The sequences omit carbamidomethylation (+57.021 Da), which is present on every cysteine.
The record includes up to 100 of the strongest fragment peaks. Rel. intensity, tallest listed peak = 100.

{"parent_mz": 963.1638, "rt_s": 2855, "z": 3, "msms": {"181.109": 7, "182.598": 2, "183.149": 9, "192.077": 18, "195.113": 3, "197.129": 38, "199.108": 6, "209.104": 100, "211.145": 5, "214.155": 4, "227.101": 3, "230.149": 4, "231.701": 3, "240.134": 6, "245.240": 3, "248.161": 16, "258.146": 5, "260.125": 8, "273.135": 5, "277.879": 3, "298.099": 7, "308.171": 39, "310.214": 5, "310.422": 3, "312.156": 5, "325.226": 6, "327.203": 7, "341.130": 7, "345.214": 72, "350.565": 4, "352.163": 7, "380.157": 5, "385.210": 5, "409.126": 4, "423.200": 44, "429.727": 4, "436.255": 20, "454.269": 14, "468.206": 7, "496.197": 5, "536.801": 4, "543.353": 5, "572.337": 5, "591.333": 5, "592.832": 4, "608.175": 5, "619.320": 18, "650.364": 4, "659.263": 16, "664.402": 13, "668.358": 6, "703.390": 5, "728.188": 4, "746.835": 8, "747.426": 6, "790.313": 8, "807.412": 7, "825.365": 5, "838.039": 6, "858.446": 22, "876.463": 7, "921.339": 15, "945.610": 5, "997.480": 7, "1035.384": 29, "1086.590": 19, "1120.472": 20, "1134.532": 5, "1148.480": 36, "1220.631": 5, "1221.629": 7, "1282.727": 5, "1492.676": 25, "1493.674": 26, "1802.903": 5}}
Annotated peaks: 248.161: y2 +TK; 345.214: y3 +P; 572.337: y6 +GGI; 703.390: y7 +M; 997.480: y9 +YM; 1134.532: y10 +H; 1492.676: y13 +PTC; 746.835: y13 2+; 209.104: b2 +AH; 308.171: b3 +V; 423.200: b4 +D; 619.320: b6 +PV; 747.426: b7 +K; 876.463: b8 +E; 1086.590: b10 +PI; 1282.727: b12 +PV; 230.149: y2-H2O; 327.203: y3-H2O; 858.446: b8-H2O; 429.727: b8-H2O 2+; 181.109: a2; 183.149: PI-CO internal; 197.129: PV internal; 199.108: PT internal; 211.145: PI internal; 227.101: EP internal; 240.134: KE-H2O internal; 258.146: KE internal; 298.099: CH internal; 310.214: IPV internal; 312.156: VDP internal; 325.226: PVK internal; 352.163: HVD internal; 454.269: PVKE internal; 496.197: PTCH internal; 659.263: PTCHY internal; 664.402: PVKEPI internal; 1493.674: y13 iso1
Proposed peptides:
#1 AHVDPVKEPIPVIPTCHYMMGGIPTK: 0.99
PTMs: only the fixed ones | Chemical formula: C130H207N33O35S3 | Calculated monoisotopic mass: 2886.4594 Da | Precursor error: +3.5 ppm | Bonds covered: 15 of 25

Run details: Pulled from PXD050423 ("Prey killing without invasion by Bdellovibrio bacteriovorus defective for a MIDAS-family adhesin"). Digested with trypsin. MS instrument: Q Exactive | fragmentation: HCD.